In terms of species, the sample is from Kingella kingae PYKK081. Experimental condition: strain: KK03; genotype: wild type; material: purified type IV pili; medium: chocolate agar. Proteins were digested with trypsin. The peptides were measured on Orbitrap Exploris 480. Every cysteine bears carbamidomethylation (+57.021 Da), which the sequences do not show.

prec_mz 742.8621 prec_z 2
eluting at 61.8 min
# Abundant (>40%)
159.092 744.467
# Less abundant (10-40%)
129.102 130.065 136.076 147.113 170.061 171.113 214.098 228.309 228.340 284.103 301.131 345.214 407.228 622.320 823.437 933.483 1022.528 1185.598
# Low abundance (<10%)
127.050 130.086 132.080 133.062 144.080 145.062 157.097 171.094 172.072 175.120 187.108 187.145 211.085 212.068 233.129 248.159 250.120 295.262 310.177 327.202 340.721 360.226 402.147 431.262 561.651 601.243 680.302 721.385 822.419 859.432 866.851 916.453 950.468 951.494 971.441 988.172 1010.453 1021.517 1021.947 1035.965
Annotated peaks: 129.102 y1-H2O; 130.086 y1-NH3; 136.076 imm. Y; 147.113 y1; 159.092 imm. W; 284.103 b2-NH3; 301.131 b2; 310.177 y2; 407.228 y3; 622.320 y5; 721.385 y6; 933.483 y8-NH3; 1021.517 y9
Putative peptide: WNYAQTVSQPYK
Probability correct: 99%
Elemental formula: C69H97N17O20
Error: +0.0 ppm
Matched intensity: 36%
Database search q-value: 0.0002
Protein match: Thiol:disulfide interchange protein DsbD (dsbD, A0AAX2J2L0)
Organism: Kingella kingae
Observed mass: 1483.710 Da